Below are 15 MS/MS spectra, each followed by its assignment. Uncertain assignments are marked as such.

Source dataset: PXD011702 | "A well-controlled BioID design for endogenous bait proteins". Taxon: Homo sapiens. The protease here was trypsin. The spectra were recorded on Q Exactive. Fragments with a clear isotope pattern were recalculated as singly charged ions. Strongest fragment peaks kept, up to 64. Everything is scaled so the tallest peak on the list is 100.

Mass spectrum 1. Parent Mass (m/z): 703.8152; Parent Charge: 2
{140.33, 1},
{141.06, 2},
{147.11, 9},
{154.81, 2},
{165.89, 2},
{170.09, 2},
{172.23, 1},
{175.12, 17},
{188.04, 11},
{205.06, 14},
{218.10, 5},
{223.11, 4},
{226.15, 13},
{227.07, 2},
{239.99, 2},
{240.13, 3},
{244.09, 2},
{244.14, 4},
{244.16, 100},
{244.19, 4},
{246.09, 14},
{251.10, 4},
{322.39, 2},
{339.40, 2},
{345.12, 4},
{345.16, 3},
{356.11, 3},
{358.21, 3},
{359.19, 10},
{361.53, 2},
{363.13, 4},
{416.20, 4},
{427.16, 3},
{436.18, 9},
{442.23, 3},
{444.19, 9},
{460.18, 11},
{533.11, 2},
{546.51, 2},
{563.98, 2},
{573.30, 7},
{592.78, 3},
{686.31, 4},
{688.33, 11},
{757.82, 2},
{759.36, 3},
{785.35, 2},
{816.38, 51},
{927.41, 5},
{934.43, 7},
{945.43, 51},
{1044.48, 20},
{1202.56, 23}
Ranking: unidentified
Observed mass: 1405.616 Da

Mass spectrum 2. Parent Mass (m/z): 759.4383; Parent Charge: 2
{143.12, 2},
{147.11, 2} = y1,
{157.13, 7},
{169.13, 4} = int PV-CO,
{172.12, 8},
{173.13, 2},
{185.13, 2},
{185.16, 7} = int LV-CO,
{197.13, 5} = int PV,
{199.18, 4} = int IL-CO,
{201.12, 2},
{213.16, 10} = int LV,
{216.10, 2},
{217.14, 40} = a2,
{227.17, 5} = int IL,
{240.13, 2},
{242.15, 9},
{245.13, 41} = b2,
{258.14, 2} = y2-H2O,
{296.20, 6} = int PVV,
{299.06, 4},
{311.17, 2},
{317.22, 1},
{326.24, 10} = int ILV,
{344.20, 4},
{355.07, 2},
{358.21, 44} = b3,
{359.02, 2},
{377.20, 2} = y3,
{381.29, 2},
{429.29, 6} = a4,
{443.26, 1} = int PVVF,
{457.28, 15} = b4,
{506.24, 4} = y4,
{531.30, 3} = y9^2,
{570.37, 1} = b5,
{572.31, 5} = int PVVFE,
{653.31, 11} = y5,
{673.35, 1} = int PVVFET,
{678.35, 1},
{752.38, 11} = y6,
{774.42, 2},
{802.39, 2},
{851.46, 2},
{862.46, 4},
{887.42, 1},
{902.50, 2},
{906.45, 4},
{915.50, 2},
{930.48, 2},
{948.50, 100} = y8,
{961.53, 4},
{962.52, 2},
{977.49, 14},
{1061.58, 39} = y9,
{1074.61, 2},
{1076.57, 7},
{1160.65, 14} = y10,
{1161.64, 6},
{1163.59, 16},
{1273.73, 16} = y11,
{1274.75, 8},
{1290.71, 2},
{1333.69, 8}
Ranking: {"MILVLPVVFETEK": "confident"}
Calculated mass: 1516.8575 Da
From protein: Mitochondrial import receptor subunit TOM22 homolog (TOMM22, Q9NS69)
Protein positions: 93-105
Observed mass: 1516.862 Da
Order taken from the database: M1-I2, P6-V7, T11-E12

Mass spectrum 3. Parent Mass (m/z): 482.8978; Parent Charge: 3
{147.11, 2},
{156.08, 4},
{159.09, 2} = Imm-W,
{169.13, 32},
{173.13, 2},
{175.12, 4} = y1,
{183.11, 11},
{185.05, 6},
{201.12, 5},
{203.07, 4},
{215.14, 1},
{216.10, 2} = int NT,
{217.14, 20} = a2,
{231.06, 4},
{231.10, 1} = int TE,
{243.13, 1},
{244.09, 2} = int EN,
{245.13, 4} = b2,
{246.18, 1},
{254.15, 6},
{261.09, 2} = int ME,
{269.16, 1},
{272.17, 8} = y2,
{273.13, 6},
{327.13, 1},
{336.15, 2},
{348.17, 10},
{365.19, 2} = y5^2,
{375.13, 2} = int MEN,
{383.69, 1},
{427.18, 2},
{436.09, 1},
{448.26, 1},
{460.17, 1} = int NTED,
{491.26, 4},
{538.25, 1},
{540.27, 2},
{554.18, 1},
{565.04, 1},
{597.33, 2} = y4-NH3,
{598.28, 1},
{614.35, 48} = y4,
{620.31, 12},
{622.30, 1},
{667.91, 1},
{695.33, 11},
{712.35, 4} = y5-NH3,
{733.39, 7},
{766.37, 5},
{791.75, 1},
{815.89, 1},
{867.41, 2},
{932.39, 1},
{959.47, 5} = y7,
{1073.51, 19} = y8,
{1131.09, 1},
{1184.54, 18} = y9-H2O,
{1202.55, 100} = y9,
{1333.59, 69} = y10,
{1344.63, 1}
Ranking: {"LMENTEDWRPR": "confident"}
Calculated mass: 1445.6721 Da
From protein: PDZ and LIM domain protein 7 (PDLIM7, Q9NR12)
Protein positions: 148-158
Observed mass: 1445.672 Da
Order taken from the database: T5-E6, W8-R9

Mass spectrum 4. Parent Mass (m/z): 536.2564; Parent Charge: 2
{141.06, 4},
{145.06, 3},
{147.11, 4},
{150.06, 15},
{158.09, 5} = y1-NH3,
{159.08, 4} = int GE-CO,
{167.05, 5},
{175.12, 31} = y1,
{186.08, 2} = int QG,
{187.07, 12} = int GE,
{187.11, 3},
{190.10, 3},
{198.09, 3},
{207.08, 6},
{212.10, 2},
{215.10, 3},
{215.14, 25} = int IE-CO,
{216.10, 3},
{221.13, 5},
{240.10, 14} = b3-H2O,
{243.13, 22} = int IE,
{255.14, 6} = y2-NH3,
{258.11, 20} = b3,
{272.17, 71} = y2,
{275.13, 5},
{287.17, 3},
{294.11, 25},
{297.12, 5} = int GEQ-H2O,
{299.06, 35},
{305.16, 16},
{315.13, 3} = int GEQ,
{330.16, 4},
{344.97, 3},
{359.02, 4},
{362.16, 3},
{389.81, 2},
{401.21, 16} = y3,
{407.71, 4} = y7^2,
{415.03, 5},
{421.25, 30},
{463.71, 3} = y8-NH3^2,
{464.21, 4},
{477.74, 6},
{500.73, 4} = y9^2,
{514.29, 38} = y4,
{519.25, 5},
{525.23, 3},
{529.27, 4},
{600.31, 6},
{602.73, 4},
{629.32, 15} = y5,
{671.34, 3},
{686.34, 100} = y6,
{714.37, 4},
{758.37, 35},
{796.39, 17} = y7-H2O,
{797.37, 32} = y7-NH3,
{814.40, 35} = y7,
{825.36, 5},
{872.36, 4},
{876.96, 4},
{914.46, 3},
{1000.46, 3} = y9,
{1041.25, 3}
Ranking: {"AGEQGDIEPR": "confident"}
Calculated mass: 1070.4993 Da
From protein: Ras GTPase-activating protein-binding protein 1 (G3BP1, Q13283)
Protein positions: 322-331
Observed mass: 1070.498 Da
Order taken from the database: G2-E3

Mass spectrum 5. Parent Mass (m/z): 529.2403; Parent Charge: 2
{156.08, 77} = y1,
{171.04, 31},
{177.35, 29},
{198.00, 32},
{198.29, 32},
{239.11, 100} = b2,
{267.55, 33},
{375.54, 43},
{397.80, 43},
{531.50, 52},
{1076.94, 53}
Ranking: {"THTTM(ox)SGVAH": "doubtful"}
Observed mass: 1056.466 Da

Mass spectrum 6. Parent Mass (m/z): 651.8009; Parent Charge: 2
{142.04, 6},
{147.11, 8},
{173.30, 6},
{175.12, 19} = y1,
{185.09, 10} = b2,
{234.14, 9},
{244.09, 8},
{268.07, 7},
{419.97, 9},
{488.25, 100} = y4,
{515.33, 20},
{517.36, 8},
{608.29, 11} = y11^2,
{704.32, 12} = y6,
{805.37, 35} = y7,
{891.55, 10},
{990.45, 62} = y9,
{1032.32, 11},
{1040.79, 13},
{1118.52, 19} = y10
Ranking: {"SPQGQTTDPSER": "confident"}
Calculated mass: 1301.5848 Da
From protein: Paired amphipathic helix protein Sin3b (SIN3B, O75182)
Protein positions: 719-730
Observed mass: 1301.587 Da
Order taken from the database: G4-Q5, T7-D8, P9-E11

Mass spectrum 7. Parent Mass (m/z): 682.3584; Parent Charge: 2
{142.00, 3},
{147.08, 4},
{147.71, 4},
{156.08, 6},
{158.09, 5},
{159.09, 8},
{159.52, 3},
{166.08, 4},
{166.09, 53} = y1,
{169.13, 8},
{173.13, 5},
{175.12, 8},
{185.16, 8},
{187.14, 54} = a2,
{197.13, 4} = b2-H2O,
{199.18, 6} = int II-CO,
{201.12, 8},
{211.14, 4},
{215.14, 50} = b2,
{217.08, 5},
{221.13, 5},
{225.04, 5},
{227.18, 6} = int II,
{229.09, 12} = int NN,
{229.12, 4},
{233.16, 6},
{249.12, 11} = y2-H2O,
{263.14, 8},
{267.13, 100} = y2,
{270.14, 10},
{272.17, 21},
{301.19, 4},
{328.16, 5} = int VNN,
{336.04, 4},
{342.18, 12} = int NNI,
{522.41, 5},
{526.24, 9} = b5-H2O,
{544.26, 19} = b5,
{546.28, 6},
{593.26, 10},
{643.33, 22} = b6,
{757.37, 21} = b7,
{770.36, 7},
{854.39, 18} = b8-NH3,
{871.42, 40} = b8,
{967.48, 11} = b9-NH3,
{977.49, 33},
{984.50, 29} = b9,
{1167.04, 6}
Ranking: {"TLEEAVNNIITF": "confident"}
Calculated mass: 1362.7031 Da
From protein: Coatomer subunit gamma-2 (COPG2, Q9UBF2)
Protein positions: 793-804
Observed mass: 1362.702 Da
Order taken from the database: T1-L2, E3-A5

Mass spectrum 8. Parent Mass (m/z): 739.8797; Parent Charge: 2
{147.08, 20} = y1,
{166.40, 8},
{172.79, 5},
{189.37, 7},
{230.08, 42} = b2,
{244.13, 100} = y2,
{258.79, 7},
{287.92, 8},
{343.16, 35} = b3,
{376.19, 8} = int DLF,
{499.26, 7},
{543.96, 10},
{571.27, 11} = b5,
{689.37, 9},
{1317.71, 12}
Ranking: {"DNIIDLFLYQPQ": "fairly confident"}
Calculated mass: 1477.7453 Da
From protein: Eukaryotic translation initiation factor 3 subunit E (EIF3E, P60228)
Protein positions: 230-241
Observed mass: 1477.745 Da
Order taken from the database: D1-N2, I4-D5, L6-Q10

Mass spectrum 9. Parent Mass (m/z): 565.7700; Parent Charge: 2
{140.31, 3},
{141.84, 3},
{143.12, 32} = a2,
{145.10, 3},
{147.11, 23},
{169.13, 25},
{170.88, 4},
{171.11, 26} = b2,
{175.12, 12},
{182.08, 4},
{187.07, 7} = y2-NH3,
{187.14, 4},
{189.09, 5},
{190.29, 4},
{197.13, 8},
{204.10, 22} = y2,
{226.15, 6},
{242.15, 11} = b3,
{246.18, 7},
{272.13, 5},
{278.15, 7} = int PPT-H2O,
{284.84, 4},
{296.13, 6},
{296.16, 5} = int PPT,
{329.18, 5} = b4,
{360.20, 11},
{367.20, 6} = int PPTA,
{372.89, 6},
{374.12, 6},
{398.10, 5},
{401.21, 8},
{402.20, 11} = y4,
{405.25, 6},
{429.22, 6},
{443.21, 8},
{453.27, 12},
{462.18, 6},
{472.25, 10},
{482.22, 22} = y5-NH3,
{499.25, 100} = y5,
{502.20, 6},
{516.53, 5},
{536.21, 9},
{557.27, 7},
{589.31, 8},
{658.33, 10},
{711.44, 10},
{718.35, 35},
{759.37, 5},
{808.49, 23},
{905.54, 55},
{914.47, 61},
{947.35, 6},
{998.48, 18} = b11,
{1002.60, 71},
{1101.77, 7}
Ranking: {"GIASTSDPPTAN": "confident"}
Calculated mass: 1129.5251 Da
From protein: Nucleoprotein TPR (TPR, P12270)
Protein positions: 1657-1668
Observed mass: 1129.525 Da
Order taken from the database: G1-I2, T5-D7, P9-T10

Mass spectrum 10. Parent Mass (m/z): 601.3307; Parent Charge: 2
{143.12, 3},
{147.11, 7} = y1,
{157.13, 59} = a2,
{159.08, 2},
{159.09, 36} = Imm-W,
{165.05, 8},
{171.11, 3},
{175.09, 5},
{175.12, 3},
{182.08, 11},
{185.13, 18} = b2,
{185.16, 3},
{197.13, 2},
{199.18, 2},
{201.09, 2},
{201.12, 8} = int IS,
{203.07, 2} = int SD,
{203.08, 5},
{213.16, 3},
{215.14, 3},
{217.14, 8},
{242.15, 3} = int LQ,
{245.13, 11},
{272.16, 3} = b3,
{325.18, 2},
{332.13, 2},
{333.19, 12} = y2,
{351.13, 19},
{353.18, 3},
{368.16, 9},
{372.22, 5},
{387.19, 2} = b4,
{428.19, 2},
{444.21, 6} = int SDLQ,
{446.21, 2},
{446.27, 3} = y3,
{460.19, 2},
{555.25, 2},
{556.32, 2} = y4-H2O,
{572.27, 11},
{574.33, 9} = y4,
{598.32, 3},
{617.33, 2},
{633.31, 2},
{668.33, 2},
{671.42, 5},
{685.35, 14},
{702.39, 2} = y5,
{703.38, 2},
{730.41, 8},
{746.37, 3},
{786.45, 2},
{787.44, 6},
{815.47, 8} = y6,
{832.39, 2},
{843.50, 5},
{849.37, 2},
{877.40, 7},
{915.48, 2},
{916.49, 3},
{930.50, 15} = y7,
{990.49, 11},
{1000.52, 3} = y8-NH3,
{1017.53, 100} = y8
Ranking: {"AISDLQQLWK": "confident"}
Calculated mass: 1200.6503 Da
From protein: Signal recognition particle subunit SRP72 (SRP72, O76094)
Protein positions: 466-475
Observed mass: 1200.647 Da
Order taken from the database: A1-I2

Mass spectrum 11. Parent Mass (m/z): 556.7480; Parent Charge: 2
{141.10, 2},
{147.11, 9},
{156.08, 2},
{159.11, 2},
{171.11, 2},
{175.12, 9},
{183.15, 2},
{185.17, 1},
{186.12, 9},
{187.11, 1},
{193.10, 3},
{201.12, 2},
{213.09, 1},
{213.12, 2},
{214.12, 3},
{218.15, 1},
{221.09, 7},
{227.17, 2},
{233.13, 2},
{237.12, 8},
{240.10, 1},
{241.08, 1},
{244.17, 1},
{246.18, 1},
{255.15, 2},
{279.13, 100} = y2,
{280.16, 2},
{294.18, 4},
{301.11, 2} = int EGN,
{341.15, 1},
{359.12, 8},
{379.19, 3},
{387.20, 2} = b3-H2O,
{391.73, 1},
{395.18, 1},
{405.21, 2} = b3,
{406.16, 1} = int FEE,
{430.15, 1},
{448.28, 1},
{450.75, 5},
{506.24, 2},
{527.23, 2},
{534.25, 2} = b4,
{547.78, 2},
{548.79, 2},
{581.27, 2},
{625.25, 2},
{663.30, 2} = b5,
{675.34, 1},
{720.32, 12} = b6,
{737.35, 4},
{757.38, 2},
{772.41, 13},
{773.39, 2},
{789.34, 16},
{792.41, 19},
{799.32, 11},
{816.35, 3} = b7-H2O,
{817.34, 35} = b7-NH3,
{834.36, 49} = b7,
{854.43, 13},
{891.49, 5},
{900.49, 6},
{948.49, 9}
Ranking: {"KFEEEGNPY": "fairly confident"}
Calculated mass: 1111.4822 Da
From protein: Methylcrotonoyl-CoA carboxylase beta chain, mitochondrial (MCCC2, Q9HCC0)
Protein positions: 512-520
Observed mass: 1111.481 Da
Order taken from the database: K1-E3, P8-Y9

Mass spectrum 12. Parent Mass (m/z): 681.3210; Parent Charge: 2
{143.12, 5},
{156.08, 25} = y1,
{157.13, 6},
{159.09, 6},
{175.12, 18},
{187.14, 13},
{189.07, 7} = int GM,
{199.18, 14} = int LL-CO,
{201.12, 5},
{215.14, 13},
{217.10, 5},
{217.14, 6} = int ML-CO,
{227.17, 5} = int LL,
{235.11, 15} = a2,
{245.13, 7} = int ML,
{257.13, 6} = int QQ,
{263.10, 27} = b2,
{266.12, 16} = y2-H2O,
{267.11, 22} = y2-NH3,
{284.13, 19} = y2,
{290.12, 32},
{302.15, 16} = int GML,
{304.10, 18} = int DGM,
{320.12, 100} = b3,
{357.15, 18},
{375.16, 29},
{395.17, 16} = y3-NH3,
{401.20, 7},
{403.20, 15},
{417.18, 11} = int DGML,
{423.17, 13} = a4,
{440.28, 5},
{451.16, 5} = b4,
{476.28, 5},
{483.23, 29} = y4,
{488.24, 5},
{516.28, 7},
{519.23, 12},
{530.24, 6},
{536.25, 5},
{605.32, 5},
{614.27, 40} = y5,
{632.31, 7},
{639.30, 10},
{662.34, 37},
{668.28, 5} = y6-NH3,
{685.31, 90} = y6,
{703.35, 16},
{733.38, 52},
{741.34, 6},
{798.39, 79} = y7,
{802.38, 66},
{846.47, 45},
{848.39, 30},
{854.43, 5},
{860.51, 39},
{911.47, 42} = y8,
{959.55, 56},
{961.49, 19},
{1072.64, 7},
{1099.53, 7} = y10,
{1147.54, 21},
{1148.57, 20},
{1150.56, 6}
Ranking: {"FDGMLLAMAQQH": "confident"}
Calculated mass: 1360.6268 Da
From protein: Nuclear migration protein nudC (NUDC, Q9Y266)
Protein positions: 10-21
Observed mass: 1360.627 Da
Order taken from the database: F1-D2, A9-Q10

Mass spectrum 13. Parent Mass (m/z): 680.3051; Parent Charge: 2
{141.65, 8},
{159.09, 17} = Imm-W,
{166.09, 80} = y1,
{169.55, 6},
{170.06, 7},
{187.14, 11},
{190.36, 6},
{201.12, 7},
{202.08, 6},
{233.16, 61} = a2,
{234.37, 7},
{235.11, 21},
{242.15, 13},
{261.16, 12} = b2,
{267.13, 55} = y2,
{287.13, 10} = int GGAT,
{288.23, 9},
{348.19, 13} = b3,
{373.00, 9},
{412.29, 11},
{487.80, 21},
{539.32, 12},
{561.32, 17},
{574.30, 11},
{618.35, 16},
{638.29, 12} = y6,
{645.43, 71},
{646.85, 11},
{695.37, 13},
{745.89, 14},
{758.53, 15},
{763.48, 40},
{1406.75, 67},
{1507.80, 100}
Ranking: {"LFSMENWGGATF": "fairly confident"}
Calculated mass: 1358.5965 Da
From protein: Pyruvate carboxylase, mitochondrial (PC, P11498)
Protein positions: 601-612
Observed mass: 1358.596 Da
Order taken from the database: L1-F2, M4-N6, W7-A10

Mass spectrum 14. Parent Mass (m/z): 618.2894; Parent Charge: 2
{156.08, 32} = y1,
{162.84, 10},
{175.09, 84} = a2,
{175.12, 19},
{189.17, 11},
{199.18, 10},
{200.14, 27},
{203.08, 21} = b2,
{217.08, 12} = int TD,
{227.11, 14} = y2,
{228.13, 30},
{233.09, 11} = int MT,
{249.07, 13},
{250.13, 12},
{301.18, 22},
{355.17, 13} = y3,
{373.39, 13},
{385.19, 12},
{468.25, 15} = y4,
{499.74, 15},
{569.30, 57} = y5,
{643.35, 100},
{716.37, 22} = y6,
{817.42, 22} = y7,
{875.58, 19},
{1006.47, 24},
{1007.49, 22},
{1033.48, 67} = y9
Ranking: {"AMTDTFTLQAH": "confident"}
Calculated mass: 1234.5652 Da
From protein: Methylcrotonoyl-CoA carboxylase subunit alpha, mitochondrial (MCCC1, Q96RQ3)
Protein positions: 521-531
Observed mass: 1234.564 Da
Order taken from the database: A1-M2, T3-D4

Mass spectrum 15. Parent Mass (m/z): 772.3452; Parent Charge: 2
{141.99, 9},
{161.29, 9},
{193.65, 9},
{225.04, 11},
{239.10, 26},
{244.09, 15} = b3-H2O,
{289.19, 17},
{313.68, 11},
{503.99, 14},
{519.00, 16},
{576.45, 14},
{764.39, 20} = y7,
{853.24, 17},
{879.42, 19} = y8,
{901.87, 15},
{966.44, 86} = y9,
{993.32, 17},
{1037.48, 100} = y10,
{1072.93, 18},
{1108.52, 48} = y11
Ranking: {"SSSSSAASDTATSTQR": "fairly confident"}
Calculated mass: 1542.6758 Da
From protein: RNA-binding protein 15 (RBM15, Q96T37)
Protein positions: 871-886
Observed mass: 1542.676 Da
Order taken from the database: T10-R16